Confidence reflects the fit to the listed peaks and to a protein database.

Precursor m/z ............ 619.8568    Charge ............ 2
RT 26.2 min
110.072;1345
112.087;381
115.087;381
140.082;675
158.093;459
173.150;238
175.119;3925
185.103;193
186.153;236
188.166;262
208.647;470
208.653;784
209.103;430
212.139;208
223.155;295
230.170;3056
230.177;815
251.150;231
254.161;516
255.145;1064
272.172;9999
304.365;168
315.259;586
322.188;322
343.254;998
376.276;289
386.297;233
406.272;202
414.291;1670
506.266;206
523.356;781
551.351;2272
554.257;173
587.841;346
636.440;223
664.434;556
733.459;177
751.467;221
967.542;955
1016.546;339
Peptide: [TMT6plex]-LAHISTDPR
ID confidence: 99%
Mods: a TMT 6/10/11-plex tag on the N-terminus
Chemical formula: C51[13C]4H92N15[15N]O16
Theoretical neutral mass: 1237.6982 Da
Precursor mass error: +0.7 ppm
Bond coverage: 7 of 8
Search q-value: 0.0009
From protein: ATP-dependent RNA helicase DHX30 (DHX30, Q7L2E3)
Residues: 874-882
Neutral mass: 1237.699 Da
Marked peaks:
  175.119 y_1
  272.172 y_2
  343.254 b_1
  414.291 b_2
  551.351 b_3
  664.434 b_4
  751.467 b_5
  967.542 b_7
  158.093 y_1-NH3
  254.161 y_2-H2O
  255.145 y_2-NH3
  733.459 b_5-H2O
  315.259 a_1
  386.297 a_2
  523.356 a_3
  636.440 a_4
  209.103 int(AH)
  223.155 int(HI-CO)
  251.150 int(HI)
  322.188 int(AHI)
  110.072 imm H
  112.087 imm R-NH3
  230.170 cleaved tag

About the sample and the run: The sample under study is from Homo sapiens. Recorded for this sample: run type: fraction series; material: cells; fraction: 7. Peptides were produced with trypsin as the protease. Instrument = Q Exactive HF; fragmentation = HCD.